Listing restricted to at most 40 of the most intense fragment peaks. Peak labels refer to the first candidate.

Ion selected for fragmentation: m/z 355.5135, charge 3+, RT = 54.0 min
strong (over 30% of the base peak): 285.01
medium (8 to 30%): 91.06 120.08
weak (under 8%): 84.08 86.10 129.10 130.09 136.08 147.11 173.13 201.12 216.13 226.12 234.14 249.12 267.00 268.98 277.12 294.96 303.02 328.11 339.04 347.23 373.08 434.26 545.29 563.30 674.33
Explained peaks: {"120.08": "imm F", "234.14": "y2", "129.10": "y1-H2O", "674.33": "y6", "86.10": "imm L/I", "147.11": "y1", "216.13": "y2-H2O", "84.08": "imm K-NH3", "347.23": "y3", "130.09": "y1-NH3"}
Interpretation: FDKPDDLSK (confident, 99%)
Precursor error: +0.1 ppm
Matched intensity: 19%
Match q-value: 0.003
Residues whose order the peaks leave open: F1-K3, P4-D6

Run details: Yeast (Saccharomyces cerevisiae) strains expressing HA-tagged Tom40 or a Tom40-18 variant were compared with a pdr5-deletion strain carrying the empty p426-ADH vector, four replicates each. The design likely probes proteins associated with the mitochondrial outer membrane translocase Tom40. Experimental condition: organism: Saccharomyces cerevisiae. The peptides result from digestion with trypsin. Fragmented using HCD.